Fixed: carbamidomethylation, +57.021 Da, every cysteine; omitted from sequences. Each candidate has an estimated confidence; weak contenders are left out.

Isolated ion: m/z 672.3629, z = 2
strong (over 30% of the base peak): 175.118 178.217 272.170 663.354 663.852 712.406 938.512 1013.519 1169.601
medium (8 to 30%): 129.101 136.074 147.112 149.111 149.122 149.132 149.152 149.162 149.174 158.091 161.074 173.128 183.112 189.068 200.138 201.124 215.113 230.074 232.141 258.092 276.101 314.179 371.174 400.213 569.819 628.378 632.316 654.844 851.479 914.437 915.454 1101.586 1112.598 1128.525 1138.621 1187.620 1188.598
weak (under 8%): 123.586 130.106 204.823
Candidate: GMSISRPNAVVGR
P(correct): 99%
Modifications: none; Bond coverage: 7 of 12; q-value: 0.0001; Source protein: Beta-1,4-galactosyltransferase 1 (B4GALT1, P15291); Location: 325-337; Protein's organism: Homo sapiens; Precursor neutral mass: 1342.711 Da; Residues the ladder does not order: G1-M2, I4-R6, P7-A9
Peak labels:
158.091,y1-NH3
161.074,a2
173.128,int SI-CO
175.118,y1
183.112,int SI-H2O
189.068,b2
201.124,int SI
215.113,y2-NH3
232.141,y2
258.092,b3-H2O
276.101,b3
314.179,y3-NH3
371.174,b4-H2O
569.819,y11-NH3++
632.316,b6
663.354,precursor-H2O++
663.852,precursor-NH3++
712.406,y7
851.479,y8-NH3
914.437,b9
938.512,y9-NH3
1013.519,b10
1112.598,b11
1138.621,y11-NH3
1169.601,b12

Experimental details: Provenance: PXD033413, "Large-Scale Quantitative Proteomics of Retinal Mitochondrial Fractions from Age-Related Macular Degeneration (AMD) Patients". In terms of species, the sample is from Homo sapiens. Recorded for this sample: material: retinal pigment epithelium, organelle-enriched fraction; clinical group: no AMD (Minnesota Grading System stage 1). Enzyme: trypsin. Spectra were acquired on Orbitrap Fusion Lumos.